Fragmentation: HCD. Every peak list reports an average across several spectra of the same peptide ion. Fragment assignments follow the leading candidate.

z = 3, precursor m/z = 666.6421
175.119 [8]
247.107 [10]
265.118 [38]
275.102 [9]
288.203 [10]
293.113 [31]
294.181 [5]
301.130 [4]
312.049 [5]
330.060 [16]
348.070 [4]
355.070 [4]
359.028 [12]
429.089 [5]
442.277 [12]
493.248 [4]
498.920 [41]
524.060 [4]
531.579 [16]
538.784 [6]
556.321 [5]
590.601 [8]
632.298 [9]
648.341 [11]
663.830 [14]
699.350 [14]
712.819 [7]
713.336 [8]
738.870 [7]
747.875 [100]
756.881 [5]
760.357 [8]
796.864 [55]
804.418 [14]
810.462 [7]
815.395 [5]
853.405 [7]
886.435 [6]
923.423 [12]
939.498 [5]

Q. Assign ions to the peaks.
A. 175.119 [y(1)] | 442.277 [y(4)] | 556.321 [y(5)] | 712.819 [y(12)++] | 796.864 [y(14)++] | 531.579 [y(14)+++] | 853.405 [y(15)++] | 293.113 [b(2)] | 810.462 [y(8)-H3PO4] | 939.498 [y(9)-H3PO4] | 538.784 [y(10)-H3PO4++] | 663.830 [y(12)-H3PO4++] | 699.350 [y(13)-H3PO4++] | 747.875 [y(14)-H3PO4++] | 804.418 [y(15)-H3PO4++] | 275.102 [b(2)-H2O] | 265.118 [a(2)] | 301.130 [int(YH)]

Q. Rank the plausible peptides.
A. EYLPASYHEGS[Phospho]KNPVAR
Estimated confidence: 0.98
Alternative assignments: -